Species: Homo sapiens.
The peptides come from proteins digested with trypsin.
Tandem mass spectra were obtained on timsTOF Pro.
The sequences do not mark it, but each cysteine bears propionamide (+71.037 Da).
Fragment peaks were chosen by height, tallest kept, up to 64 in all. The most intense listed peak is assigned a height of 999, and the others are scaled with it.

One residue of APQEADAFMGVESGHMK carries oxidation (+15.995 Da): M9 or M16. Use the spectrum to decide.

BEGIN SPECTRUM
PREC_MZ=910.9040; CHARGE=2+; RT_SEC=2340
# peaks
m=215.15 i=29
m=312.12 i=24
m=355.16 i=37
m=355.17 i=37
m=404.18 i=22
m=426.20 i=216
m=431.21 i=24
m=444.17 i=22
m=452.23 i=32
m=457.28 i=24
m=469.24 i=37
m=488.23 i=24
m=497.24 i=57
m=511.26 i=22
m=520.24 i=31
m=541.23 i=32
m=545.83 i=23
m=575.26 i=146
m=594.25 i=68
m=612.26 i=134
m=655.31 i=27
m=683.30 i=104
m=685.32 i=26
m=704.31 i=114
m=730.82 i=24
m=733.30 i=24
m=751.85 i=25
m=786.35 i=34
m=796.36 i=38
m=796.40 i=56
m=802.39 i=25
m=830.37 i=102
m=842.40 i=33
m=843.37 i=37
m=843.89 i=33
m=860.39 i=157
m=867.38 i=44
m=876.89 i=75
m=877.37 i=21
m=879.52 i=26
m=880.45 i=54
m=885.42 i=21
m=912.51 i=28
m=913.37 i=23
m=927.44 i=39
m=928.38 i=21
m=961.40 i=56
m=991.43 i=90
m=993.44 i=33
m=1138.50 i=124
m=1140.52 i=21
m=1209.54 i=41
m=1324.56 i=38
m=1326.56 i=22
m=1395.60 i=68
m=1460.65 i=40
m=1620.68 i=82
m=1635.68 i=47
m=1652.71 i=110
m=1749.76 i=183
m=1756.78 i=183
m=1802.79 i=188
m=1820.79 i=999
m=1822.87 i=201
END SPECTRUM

Agreement with y5 at 575.26, y6 at 704.31 and y8 at 860.39 is found for M16 but not for M9. The site is M16, and the peptide is written APQEADAFMGVESGHM(ox)K.

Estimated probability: 99%
What each peak is: y3 +HM(ox)K = 431.21, y4 +G = 488.23, y5 +S = 575.26, y6 +E = 704.31, y8 +GV = 860.39, y9 +M = 991.43, y10 +F = 1138.50, y11 +A = 1209.54, y12 +D = 1324.56, y13 +A = 1395.60, y15 +QE = 1652.71, y16 +P = 1749.76, b4 = 426.20, b5 +A = 497.24, b6 +D = 612.26, b7 +A = 683.30, b8 +F = 830.37, b9 +M = 961.40, y5-CH4SO = 511.26, y7-NH3 = 786.35, y8-NH3 = 843.37, y14-CH4SO = 1460.65, y15-NH3 = 1635.68, b6-H2O = 594.25, p = 1820.79, internal-PQE = 355.16, internal-QEAD = 444.17